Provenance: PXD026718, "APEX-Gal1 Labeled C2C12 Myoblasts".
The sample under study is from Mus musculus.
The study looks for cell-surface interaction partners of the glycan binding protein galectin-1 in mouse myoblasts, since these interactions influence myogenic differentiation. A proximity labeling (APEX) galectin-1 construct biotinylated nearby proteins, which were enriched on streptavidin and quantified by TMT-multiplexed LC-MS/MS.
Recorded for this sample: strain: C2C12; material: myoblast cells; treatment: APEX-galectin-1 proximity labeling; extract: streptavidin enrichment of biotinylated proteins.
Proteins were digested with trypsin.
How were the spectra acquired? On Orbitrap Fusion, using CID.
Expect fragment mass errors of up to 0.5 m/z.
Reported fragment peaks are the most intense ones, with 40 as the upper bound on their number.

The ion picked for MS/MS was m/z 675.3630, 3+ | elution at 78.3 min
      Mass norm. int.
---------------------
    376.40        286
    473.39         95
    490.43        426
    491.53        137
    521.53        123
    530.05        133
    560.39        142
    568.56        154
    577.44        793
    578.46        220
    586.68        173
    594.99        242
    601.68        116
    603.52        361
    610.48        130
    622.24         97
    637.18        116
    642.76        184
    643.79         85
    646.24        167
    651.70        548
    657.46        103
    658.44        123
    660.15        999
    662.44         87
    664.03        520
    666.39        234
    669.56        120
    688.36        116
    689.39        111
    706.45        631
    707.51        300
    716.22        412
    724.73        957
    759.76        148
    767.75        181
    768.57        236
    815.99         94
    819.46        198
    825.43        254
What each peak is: 376.40 -> y1+; 473.39 -> y2-NH3+; 490.43 -> y2+; 491.53 -> y2+ isotope; 530.05 -> b7++; 560.39 -> y3-NH3+; 577.44 -> y3+; 578.46 -> y3+ isotope; 603.52 -> b8++; 660.15 -> b9++; 706.45 -> y4+; 707.51 -> y4+ isotope; 724.73 -> b10++; 815.99 -> b12-H2O++; 819.46 -> y5+
Best match: VNK[TMT6plex]DNEEFLESNK[TMT6plex]
Confidence in the match: very high
Modifications: a TMT 6/10/11-plex tag on K3 and a TMT 6/10/11-plex tag on K13
Formula: C82[13C]8H144N20[15N]2O30
Share of listed intensity explained: 55%
Bonds covered: 6 of 12
Measured neutral mass: 2023.067 Da